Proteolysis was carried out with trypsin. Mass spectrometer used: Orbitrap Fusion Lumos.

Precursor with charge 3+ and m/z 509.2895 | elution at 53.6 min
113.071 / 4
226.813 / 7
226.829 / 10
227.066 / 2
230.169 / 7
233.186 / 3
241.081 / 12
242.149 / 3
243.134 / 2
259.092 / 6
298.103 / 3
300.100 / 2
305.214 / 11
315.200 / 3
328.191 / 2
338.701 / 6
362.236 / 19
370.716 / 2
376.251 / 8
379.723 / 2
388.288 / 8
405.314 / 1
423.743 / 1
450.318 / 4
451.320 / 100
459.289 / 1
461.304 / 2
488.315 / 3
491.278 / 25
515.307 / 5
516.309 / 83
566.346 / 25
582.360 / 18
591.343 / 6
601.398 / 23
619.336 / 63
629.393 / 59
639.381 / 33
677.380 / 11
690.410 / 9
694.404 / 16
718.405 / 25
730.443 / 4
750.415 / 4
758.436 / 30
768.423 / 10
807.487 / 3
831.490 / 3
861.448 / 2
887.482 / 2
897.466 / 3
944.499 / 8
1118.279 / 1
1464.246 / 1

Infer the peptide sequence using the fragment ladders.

With m/z 509.2895 and charge 3+, the precursor has a neutral mass of 1524.847 Da.

y-ion series, C-terminus onward, starting at 19.018 (water plus a proton):
y1 451.320: +432.302 = K(+304.21)
y2 582.360: +131.040 = M
y3 639.381: +57.021 = G
y4 768.423: +129.042 = E
y5 897.466: +129.043 = E
MH+ - last y ion: 628.39 = a gap, not read here

For the b series, read from the N-terminus and start from a proton (1.007):
b1 362.236: +361.229 = G with the terminal +304.21
b2 459.289: +97.053 = P
b3 516.309: +57.020 = G
b4 629.393: +113.084 = L/I
b5 758.436: +129.043 = E
b6 887.482: +129.046 = E
b7 944.499: +57.017 = G
Step from the final b ion to the whole peptide (MH+ - H2O): 563.34 = possibly K(+304.21) + M

The sequence assigned to this spectrum is (+304.21)-GPGLEEGMK(+304.21), and its computed mass is 1524.847 Da. Note that the steps do not separate L from I.

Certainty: high, 99%
What each peak is: internal EE-H2O at 241.081, internal LE at 243.134, internal EE at 259.092, tag ion at 305.214, b1 at 362.236, y1 at 451.320, b2 at 459.289, a3 at 488.315, b3 at 516.309, y2 at 582.360, a4 at 601.398, b4 at 629.393, y3 at 639.381, a5 at 730.443, y4-H2O at 750.415, b5 at 758.436, y4 at 768.423, b6 at 887.482, y5 at 897.466, b7 at 944.499